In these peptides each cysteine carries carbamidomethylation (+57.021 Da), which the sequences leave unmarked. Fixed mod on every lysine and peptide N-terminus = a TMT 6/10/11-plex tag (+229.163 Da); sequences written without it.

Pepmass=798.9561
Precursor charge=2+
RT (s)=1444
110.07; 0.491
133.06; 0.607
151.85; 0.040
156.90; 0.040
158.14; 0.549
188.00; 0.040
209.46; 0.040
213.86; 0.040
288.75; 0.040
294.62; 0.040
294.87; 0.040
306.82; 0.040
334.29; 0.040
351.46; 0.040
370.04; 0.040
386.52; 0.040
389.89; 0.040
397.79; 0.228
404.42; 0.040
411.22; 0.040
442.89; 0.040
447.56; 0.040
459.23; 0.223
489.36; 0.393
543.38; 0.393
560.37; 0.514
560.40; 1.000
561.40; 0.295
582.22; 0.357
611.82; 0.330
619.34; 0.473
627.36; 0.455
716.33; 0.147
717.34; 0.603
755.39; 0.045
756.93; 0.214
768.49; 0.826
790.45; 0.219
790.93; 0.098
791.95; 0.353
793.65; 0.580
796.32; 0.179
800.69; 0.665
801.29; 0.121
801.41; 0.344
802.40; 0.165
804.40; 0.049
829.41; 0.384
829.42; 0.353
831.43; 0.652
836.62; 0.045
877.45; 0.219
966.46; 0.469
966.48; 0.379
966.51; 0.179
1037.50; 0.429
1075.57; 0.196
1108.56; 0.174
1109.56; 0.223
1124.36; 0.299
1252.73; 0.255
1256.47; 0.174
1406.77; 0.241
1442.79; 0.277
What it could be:
- DNEQLHAALK (0.99)
Modified residues: only the fixed ones
Precursor mass error: -3.8 ppm
Matched intensity: 33%
Bonds covered: 7 of 9
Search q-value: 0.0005
Assigned peaks: y3 at 560.40, y5 at 768.49, immonium H at 110.07, b7 at 1037.50, y2 at 489.36, y3-NH3 at 543.38, b6 at 966.48, b5 at 829.42, y9 at 1252.73, b2 at 459.23, b8 iso1 at 1109.56, parent-NH3++ at 790.45, b8 at 1108.56, b4 at 716.33

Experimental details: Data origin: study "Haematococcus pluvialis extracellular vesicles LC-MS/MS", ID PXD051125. Experimental condition: organism: Haematococcus pluvialis; material: extracellular vesicles from culture medium; treatment: high light (350 µmol/m2/s) and sodium acetate (45 mM) stress; extract: exosome protein extraction kit, tryptic peptides; method: TMT labelling, HPLC fractionation, LC-MS/MS. Proteins were proteolysed with trypsin.